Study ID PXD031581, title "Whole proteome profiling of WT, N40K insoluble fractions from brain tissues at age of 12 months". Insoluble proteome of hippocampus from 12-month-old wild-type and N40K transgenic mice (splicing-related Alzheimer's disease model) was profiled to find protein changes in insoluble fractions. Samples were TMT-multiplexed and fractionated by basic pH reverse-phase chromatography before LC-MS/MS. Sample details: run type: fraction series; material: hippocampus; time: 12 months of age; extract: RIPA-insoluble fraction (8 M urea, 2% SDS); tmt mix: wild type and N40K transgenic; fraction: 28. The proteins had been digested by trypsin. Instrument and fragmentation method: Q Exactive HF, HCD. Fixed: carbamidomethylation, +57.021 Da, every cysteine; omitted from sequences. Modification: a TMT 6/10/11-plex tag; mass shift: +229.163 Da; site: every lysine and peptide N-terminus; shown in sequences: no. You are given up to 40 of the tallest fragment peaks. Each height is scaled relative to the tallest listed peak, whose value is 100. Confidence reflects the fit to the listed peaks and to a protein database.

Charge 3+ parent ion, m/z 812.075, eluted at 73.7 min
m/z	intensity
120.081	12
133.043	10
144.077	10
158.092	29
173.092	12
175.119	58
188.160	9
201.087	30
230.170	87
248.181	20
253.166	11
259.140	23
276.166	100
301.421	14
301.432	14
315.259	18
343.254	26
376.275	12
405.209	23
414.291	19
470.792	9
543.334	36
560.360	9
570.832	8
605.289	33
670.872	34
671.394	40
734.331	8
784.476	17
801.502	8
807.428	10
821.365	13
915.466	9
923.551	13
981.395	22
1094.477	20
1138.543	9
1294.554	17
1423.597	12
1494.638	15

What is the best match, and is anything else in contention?
LAEQLRAEAELCSEAEETR
Chance of being right: 99%

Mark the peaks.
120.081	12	n/a
133.043	10	imm C(cam)
144.077	10	n/a
158.092	29	y1-17
173.092	12	internal AE-28
175.119	58	y1
188.160	9	n/a
201.087	30	internal AE
230.170	87	tag ion
248.181	20	n/a
253.166	11	n/a
259.140	23	y2-17
276.166	100	y2
301.421	14	n/a
301.432	14	n/a
315.259	18	a1
343.254	26	b1
376.275	12	n/a
405.209	23	y3
414.291	19	b2
470.792	9	b6^2+
543.334	36	b3
560.360	9	n/a
570.832	8	b8^2+
605.289	33	y5
670.872	34	b10^2+
671.394	40	b4
734.331	8	y6
784.476	17	b5
801.502	8	n/a
807.428	10	b12^2+
821.365	13	y7
915.466	9	b14^2+
923.551	13	b6-17
981.395	22	y8
1094.477	20	y9
1138.543	9	n/a
1294.554	17	y11
1423.597	12	y12
1494.638	15	y13

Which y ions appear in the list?
y1, y2, y3, y5, y6, y7, y8, y9, y11, y12 and y13.